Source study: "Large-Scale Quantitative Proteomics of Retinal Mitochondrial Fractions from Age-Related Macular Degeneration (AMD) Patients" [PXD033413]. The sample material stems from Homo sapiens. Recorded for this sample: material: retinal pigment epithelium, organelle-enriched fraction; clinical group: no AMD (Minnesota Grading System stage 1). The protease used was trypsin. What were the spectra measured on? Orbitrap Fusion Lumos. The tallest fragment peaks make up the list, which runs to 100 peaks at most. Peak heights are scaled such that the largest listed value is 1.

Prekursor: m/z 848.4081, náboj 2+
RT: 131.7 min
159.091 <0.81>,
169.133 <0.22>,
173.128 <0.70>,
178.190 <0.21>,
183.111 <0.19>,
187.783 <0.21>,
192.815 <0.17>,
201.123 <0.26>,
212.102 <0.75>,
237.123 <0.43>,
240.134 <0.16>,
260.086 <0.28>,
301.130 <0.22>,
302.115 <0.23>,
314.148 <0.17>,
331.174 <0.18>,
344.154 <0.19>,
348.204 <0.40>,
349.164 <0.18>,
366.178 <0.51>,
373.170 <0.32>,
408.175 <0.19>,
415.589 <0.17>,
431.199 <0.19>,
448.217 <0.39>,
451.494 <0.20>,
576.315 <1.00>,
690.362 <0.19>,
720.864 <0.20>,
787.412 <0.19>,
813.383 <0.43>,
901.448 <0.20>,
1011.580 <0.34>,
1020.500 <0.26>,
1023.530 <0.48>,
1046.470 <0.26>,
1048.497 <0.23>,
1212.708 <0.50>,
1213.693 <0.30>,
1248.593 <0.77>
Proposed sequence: LSGDWNPLHIDPNFA (prob. 0.99)
Modified residues: none | Molecular formula: C78H110N20O23 | Error: -2.1 ppm | Matched intensity: 63% | Backbone bonds with an ion: 7 of 14 | Precursor neutral mass: 1694.802 Da
Peaks accounted for: 159.091: W immonium, 173.128: a2, 183.111: b2-18, 201.123: b2, 212.102: int NP, 237.123: y2, 240.134: b3-18, 260.086: int SGD, 301.130: int WN, 348.204: int PLH, 366.178: int HID, 373.170: b4, 448.217: y4, 576.315: int PLHID, 813.383: y7, 1020.500: b9, 1023.530: y9, 1248.593: b11